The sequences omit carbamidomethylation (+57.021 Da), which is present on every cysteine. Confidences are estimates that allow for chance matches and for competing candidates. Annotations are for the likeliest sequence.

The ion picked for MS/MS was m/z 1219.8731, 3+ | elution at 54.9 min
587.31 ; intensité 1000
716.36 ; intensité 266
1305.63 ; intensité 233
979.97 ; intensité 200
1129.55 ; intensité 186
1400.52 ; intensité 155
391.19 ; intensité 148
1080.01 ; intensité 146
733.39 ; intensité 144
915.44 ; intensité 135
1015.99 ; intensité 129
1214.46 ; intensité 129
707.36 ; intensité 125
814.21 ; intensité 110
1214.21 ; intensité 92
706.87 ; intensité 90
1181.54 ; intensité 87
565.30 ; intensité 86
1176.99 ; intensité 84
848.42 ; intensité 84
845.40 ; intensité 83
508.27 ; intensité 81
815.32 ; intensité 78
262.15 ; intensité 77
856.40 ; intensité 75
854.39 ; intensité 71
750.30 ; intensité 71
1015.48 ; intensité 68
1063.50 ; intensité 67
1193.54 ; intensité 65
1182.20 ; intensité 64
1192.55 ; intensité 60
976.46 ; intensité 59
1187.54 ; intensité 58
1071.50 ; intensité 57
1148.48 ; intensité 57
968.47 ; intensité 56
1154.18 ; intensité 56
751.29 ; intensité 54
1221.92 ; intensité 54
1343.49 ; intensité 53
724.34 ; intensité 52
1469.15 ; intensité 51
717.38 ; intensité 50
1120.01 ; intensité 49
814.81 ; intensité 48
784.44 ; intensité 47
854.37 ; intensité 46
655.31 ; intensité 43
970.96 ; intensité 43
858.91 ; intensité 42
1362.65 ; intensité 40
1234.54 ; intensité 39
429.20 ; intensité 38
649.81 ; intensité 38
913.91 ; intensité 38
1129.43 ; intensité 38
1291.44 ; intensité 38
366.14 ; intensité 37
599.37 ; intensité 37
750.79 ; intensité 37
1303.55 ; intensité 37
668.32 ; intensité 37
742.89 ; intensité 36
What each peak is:
587.31: y5
716.36: y6
1305.63: b13
1400.52: y12
391.19: y3
733.39: b8
1214.46: y10
1214.21: precursor-NH3+++
565.30: b6
1176.99: y21++
848.42: b9
845.40: y7
508.27: b5
815.32: y14++ iso1
262.15: y2
750.30: y13++
1063.50: b11
1193.54: b12 iso1
1192.55: b12
976.46: b10
1148.48: y20++
1343.49: y11
814.81: y14++
1362.65: b14
429.20: int(EAEV)
668.32: int(PEQLEA)
Peptide: APEPLGPADQSELGPEQLEAEVGESS[+79.9663]DEEPVESR - possible, 60% or APEPLGPADQSELGPEQLEAEVGES[+79.9663]SDEEPVESR - possible, 40%
Localization is not certain.
Protein's organism: Homo sapiens

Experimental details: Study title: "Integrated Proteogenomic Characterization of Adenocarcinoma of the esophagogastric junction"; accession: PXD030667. Origin (species): Homo sapiens. Proteogenomic study of adenocarcinoma of the esophagogastric junction (AEG), profiling the proteome and phosphoproteome of tumor tissues and paired normal adjacent tissues from 103 untreated patients. Tumor versus normal differences and proteomic subtypes of tumors were examined. Tissue ground in liquid nitrogen, Triton X-100 lysis, TCA precipitation, trypsin digestion; IMAC phosphopeptide enrichment for phosphoproteome; nanoElute nanoLC on 25 cm C18 column, timsTOF Pro in PASEF mode. Protease used: trypsin.